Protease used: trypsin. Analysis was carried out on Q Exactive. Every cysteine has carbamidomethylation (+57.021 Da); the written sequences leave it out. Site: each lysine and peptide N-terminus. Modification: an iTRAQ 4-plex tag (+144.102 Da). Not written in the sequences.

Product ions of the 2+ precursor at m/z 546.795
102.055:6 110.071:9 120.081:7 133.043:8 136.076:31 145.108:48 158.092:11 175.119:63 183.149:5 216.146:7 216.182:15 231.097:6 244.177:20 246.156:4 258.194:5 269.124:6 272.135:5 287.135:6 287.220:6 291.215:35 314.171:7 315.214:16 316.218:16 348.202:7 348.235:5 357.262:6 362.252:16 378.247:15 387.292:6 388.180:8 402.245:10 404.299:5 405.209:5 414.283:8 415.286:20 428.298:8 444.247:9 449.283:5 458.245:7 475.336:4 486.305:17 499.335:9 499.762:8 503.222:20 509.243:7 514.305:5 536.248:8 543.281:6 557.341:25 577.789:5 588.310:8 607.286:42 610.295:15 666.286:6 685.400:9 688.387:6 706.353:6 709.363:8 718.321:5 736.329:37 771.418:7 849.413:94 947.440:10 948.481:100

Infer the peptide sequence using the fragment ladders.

The uncharged mass of the precursor at m/z 546.795 (2+) is 1091.575 Da.

y series from the C-terminal end, starting value H2O + H+ (19.018):
y1 175.119: +156.101 = R
y3 405.209: +230.090 = possibly E + T, or M + V
y4 536.248: +131.039 = M
y5 607.286: +71.038 = A
y6 736.329: +129.043 = E
y7 849.413: +113.084 = L/I
Subtracting the last y ion from MH+: 243.17 = V with the terminal +144.10

The b series goes from the N-terminus, and its starting value is a proton (1.007):
b1 244.177: +243.170 = V with the terminal +144.10
b2 357.262: +113.085 = L/I
b3 486.305: +129.043 = E
b4 557.341: +71.036 = A
b5 688.387: +131.046 = M
Mass difference, last b ion to MH+ minus H2O: 386.19 = an unread stretch

These singly charged ions give only part of the sequence: VLEAM<gap 230.090>R. Each L may be isoleucine.

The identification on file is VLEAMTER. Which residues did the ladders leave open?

- TE: calculated 230.090, observed 230.090
The whole peptide comes to 1091.577 Da, against 1091.575 measured.

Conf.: 99%
Ion assignments:
849.41: y7
175.12: y1
145.11: cleaved tag
607.29: y5
736.33: y6
557.34: b4
244.18: b1
486.31: b3
216.18: a1
158.09: y1-NH3
536.25: y4
388.18: y3-NH3
314.17: int LEA
771.42: b6-H2O
688.39: b5
357.26: b2
287.14: y2-NH3
102.06: imm E
718.32: y6-H2O
405.21: y3